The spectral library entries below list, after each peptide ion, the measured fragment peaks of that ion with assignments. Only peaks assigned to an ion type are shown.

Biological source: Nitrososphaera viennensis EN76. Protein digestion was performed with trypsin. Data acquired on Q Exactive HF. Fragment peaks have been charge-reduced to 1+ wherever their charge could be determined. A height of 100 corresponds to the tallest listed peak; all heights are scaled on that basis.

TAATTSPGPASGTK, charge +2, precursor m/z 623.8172
129.102	3	y1-18
145.097	24	a2
173.092	47	b2
185.092	5	int. SP
226.118	4	b3-18
238.119	3	int. PAS-18
244.129	18	b3
256.129	5	int. PAS
327.166	7	b4-18
343.160	3	int. TSPG
345.177	6	b4
392.216	5	y4
401.206	3	y9(2+)
410.203	6	int. PGPAS
428.214	6	b5-18
515.248	4	b6-18
560.304	9	y6
614.812	2	precursor-18(2+)
617.324	9	y7
696.367	6	y8-18
714.377	100	y8
801.410	34	y9
902.457	27	y10
1003.504	22	y11
1056.530	8	y12-18
1074.544	16	y12
Probability: 0.99

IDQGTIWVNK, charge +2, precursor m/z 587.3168
84.045	9	imm. Q-17
84.081	6	imm. K-17
86.097	100	imm. L/I
101.071	19	imm. Q
129.102	14	y1-18
147.113	8	y1
159.092	5	imm. W
201.123	14	a2
229.118	14	b2
261.155	22	y2
360.223	15	y3
546.303	28	y4
659.387	9	y5
817.454	25	y7
927.503	14	y8-18
928.489	10	y8-17
945.513	7	y8
1060.540	22	y9
Probability: 0.99

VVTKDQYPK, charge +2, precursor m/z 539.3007
84.081	16	imm. K-17
129.102	26	y1-18
171.149	61	a2
199.144	26	b2
226.155	9	y2-18
244.166	36	y2
431.227	6	y7-18(2+)
535.289	9	y4
650.312	22	y5
778.406	17	y6
834.434	7	b7
879.457	100	y7
978.525	28	y8
Probability: 0.99

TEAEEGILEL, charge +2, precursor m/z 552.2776
84.045	7	imm. E-18
86.097	100	imm. L/I
102.055	27	imm. E
132.102	30	y1
201.087	6	int. EA
203.102	5	a2
231.098	8	b2
243.134	66	y2-18
261.145	7	y2
302.134	6	b3
330.131	5	int. EAE
431.176	6	b4
617.241	8	b6
702.327	7	a7
730.323	13	b7
Probability: 0.99